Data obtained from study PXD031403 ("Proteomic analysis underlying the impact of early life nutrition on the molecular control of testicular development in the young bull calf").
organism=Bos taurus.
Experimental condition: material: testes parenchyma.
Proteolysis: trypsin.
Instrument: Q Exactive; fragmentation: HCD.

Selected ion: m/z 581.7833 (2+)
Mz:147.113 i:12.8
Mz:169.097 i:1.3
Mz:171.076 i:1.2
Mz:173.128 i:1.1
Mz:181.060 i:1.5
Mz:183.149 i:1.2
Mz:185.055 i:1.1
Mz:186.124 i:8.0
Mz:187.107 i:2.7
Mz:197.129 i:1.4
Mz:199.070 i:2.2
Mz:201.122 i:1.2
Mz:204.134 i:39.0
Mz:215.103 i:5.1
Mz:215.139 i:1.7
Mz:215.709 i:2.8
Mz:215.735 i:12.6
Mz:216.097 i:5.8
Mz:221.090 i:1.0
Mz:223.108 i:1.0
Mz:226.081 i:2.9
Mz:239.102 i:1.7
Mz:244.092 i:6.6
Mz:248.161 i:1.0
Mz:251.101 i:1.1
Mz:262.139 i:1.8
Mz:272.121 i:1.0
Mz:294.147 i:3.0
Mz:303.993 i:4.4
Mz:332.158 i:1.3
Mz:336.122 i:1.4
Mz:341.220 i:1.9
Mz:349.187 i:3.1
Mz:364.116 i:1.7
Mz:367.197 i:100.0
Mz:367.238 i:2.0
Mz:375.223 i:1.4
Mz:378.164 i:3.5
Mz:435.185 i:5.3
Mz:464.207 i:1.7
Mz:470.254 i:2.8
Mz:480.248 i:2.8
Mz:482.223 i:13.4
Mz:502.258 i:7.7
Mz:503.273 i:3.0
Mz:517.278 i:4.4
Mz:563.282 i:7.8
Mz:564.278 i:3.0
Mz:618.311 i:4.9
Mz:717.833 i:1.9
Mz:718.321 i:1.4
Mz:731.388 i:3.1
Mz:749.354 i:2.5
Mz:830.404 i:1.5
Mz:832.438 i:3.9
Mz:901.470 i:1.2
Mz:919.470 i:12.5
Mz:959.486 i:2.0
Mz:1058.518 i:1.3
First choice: NESTIDQIDK
Confidence in the match: 0.99
PTMs: none; Molecular formula: C47H79N13O21; Mass error: +0.6 ppm; Cleavages seen: 7 of 9; Protein: protein-tyrosine-phosphatase (PTPN12, A0A3Q1M0B4); Protein positions: 419-428; Organism: Bos taurus; Measured neutral mass: 1161.552 Da
Ions assigned: y1 = 147.113 | a2 = 216.097 | b2-H2O = 226.081 | b2 = 244.092 | y2 = 262.139 | y3 = 375.223 | y5 = 618.311 | y6 = 731.388 | y7 = 832.438 | y8-H2O = 901.470 | y8 = 919.470